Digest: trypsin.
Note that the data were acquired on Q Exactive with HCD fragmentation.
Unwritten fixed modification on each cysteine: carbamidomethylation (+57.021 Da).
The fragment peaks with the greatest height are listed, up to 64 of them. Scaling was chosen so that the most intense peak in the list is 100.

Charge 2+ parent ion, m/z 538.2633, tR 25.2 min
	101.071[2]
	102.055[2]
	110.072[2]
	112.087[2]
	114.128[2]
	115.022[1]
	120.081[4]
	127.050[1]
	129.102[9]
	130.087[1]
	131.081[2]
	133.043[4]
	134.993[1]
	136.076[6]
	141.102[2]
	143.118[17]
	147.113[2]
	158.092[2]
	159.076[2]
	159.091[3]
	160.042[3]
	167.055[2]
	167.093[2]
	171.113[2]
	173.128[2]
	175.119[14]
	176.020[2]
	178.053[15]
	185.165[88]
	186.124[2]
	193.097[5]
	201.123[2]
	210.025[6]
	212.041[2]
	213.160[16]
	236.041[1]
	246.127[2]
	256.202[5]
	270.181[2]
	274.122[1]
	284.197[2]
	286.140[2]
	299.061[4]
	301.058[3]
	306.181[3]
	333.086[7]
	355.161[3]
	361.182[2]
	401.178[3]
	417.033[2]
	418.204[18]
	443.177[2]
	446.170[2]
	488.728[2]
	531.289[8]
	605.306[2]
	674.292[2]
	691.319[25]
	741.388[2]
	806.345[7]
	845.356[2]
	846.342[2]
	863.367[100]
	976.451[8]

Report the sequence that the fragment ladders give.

The precursor at m/z 538.2633, charge 2+, has a neutral mass of 1074.512 Da.

y ladder (C-terminus first), start = water + proton (19.018):
y1 175.119: +156.101 = R
y? 361.182: +186.063 = a gap consistent with W, or A + D, or E + G
y? 418.204: +57.022 = G
y? 531.289: +113.085 = L/I
y? 691.319: +160.030 = C(+57.02)
y? 806.345: +115.026 = D
y? 863.367: +57.022 = G
y? 976.451: +113.084 = L/I
Last y -> MH+ (whole peptide): 99.07 = V

Here is the b series, read from the N-terminus and starting from a proton (1.007):
b2 213.160: +212.153 = a gap consistent with L/I + V
b3 270.181: +57.021 = G

Sequence with mass gaps: VLGDCLG[186.063 Da]R. Mass does not tell L from I, so L stands for either.

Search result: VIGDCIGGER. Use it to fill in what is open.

GE accounts for the 186.063 gap (calc. 186.064).
The whole peptide comes to 1074.513 Da, against 1074.512 measured.

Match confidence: near certain
Peak assignments:
mz,ion
102.055,Imm-E
112.087,Imm-R-NH3
133.043,Imm-C(cam)
143.118,int IG-CO
158.092,y1-NH3
171.113,int IG
175.119,y1
185.165,a2
213.160,b2
246.127,int CI-CO
270.181,b3
274.122,int CI
286.140,int IGD
333.086,int GDC
361.182,y3
401.178,y4-NH3
418.204,y4
446.170,int IGDC
488.728,y9 2+
531.289,y5
674.292,y6-NH3
691.319,y6
806.345,y7
845.356,y8-H2O
846.342,y8-NH3
863.367,y8
976.451,y9